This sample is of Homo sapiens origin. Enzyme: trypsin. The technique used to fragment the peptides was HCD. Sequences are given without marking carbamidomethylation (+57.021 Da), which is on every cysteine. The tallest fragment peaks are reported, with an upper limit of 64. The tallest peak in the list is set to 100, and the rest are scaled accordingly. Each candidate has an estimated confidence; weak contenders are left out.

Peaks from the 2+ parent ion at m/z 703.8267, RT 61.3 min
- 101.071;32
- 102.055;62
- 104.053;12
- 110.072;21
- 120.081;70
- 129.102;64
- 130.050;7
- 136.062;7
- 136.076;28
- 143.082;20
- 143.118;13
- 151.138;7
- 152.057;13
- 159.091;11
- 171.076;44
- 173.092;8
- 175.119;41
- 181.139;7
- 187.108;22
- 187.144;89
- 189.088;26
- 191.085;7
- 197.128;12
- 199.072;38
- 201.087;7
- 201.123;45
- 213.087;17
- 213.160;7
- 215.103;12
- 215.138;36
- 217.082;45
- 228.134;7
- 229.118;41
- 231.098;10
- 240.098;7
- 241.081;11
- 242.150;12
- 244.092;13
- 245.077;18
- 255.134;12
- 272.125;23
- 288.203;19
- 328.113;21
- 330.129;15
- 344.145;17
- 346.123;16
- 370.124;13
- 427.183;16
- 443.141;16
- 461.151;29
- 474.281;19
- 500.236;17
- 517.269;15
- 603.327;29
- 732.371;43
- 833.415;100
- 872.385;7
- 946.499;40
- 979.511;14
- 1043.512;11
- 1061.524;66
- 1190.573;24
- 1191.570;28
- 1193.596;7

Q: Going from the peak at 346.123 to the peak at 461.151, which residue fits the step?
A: Gap: 115.028 | Match: aspartate (D) | Residue mass: 115.027

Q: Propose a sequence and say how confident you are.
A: N(deam)TEDLTEEWLR
Estimated probability: 99%

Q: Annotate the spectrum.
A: {"175.119": "y1+", "288.203": "y2+", "474.281": "y3+", "603.327": "y4+", "732.371": "y5+", "833.415": "y6+", "946.499": "y7+", "1061.524": "y8+", "1190.573": "y9+", "217.082": "b2+", "346.123": "b3+", "461.151": "b4+", "1043.512": "y8-H2O+", "199.072": "b2-H2O+", "328.113": "b3-H2O+", "443.141": "b4-H2O+", "189.088": "a2+", "102.055": "imm(E)", "159.091": "imm(W)", "1191.570": "y9+ M+1"}